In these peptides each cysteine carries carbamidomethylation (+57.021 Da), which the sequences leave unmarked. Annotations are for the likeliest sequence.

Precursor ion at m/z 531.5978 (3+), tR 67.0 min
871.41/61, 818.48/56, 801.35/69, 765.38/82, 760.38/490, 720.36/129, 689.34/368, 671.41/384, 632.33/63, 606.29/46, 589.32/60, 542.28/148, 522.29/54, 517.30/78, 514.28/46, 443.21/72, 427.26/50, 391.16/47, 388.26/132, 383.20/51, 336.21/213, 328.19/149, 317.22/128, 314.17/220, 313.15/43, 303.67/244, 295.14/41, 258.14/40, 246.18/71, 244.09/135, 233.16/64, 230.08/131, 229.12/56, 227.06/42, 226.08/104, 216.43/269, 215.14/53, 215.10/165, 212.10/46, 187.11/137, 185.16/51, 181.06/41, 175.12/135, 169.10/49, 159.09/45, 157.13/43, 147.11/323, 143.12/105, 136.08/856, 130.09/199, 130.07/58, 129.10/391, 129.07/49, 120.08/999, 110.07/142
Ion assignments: y1 = 147.11; y3 = 317.22; y4 = 388.26; y5 = 517.30; y6 = 632.33; y7 = 689.34; y8 = 760.38; b2 = 215.10; b3 = 314.17; b4 = 427.26; b5 = 542.28; y1-H2O = 129.10; y1-NH3 = 130.09; y9-NH3 = 871.41; a2 = 187.11; internal AG = 129.07; internal LD = 229.12; internal AGD = 244.09; internal DVL = 328.19; internal DVLD = 443.21; imm(Y) = 136.08
Putative peptide: VDVLDYQAGDEAGIK
Confidence: firm
Not ruled out: none close
PTMs: none | Molecular formula: C69H109N17O26 | Matched intensity: 51% | Organism: Streptococcus mutans

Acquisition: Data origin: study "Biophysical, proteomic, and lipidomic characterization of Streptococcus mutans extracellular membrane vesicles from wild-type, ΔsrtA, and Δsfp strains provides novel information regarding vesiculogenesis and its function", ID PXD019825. This one is from Streptococcus mutans serotype C. Enzyme: trypsin. Data were collected on Q Exactive HF.